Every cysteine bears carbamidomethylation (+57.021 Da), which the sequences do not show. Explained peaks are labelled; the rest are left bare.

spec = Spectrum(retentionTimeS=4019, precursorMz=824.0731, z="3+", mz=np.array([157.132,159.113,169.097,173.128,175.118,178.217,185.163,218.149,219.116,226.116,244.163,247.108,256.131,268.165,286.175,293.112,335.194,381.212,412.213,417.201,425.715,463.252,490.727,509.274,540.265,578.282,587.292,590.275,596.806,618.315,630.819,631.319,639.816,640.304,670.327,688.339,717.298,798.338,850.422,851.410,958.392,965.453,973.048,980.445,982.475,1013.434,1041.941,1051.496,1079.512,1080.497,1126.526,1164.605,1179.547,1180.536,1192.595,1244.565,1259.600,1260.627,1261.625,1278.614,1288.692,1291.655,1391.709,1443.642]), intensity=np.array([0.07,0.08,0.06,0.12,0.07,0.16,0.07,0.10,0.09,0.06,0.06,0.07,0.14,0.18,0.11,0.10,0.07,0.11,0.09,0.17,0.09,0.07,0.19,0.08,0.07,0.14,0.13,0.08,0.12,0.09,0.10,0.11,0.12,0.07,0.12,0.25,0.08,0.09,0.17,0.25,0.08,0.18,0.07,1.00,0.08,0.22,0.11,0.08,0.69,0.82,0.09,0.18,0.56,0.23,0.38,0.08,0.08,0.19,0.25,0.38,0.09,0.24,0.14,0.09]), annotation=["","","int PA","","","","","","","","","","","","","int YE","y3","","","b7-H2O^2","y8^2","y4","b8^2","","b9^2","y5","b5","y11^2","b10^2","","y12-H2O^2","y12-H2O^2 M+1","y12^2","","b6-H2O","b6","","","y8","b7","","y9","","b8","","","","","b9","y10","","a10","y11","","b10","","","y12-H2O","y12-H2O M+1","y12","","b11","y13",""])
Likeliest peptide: RDPAFTYEVIVVDDGSKDQTSK - 99%
Modified residues: none
Calculated mass: 2469.2023 Da
Error: -2.0 ppm
Backbone bonds with an ion: 13 of 21
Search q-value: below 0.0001
Precursor neutral mass: 2469.197 Da
Order not shown by the fragments: R1-F5, G15-K17, T20-K22

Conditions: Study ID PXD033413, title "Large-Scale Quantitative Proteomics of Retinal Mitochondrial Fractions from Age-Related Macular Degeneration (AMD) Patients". Biological source: Homo sapiens. Conditions of this sample: material: retinal pigment epithelium, organelle-enriched fraction; clinical group: early AMD (Minnesota Grading System stage 2). Digestion: trypsin. Acquisition instrument: Orbitrap Fusion Lumos.